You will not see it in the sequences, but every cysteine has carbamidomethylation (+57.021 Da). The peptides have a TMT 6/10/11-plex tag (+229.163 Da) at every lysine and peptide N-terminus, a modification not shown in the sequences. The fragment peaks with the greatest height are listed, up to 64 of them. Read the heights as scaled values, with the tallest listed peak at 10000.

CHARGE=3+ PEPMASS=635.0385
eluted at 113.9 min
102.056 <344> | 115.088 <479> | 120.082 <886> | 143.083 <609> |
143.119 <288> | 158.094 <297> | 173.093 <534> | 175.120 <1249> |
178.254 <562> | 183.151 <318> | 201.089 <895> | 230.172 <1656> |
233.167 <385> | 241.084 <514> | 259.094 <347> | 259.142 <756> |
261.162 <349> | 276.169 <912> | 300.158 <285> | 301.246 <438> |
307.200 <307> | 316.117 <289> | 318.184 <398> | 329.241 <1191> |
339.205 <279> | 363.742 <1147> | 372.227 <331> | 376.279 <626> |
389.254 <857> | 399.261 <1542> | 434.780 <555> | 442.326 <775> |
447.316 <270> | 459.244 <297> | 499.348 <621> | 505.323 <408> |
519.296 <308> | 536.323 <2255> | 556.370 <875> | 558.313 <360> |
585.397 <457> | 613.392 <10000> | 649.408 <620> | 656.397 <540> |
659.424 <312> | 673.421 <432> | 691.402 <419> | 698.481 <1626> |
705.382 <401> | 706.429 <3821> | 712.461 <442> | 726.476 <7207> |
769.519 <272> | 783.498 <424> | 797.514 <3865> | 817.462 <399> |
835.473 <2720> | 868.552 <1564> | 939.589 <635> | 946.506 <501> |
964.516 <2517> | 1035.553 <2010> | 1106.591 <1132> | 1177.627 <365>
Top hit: VIGGGLAAAEEGIFLTR
Estimated confidence: 99%
Modified residues: only the fixed ones | Formula: C83[13C]4H144N21[15N]O25 | Calculated mass: 1902.0778 Da | Intensity explained: 86% | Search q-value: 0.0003 | Species: Desulfitobacterium hafniense | Neutral mass: 1902.094 Da
Labelled peaks: imm(E) (102.056) | internal AA-CO (115.088) | imm(F) (120.082) | internal AA (143.083) | y1-NH3 (158.094) | internal AE-CO (173.093) | y1 (175.120) | internal AE (201.089) | cleaved tag (230.172) | internal IF-CO (233.167) | internal EE-H2O (241.084) | internal EE (259.094) | y2-NH3 (259.142) | internal IF (261.162) | y2 (276.169) | internal EGI (300.158) | a1 (301.246) | internal EEG (316.117) | internal GIF (318.184) | b1 (329.241) | y3-NH3 (372.227) | y3 (389.254) | b2 (442.326) | b3 (499.348) | y4-NH3 (519.296) | y4 (536.323) | b4 (556.370) | a5 (585.397) | b5 (613.392) | y5 (649.408) | a6 (698.481) | y6 (706.429) | b6 (726.476) | a7 (769.519) | b7 (797.514) | y7-H2O (817.462) | y7 (835.473) | b8 (868.552) | b9 (939.589) | y8-H2O (946.506) | y8 (964.516) | y9 (1035.553) | y10 (1106.591) | y11 (1177.627)

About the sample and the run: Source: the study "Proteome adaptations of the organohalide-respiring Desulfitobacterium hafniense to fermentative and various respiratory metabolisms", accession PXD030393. Sample species: Desulfitobacterium hafniense DCB-2. Proteolytic enzyme: trypsin. MS/MS on Orbitrap Fusion Lumos, fragmentation by HCD.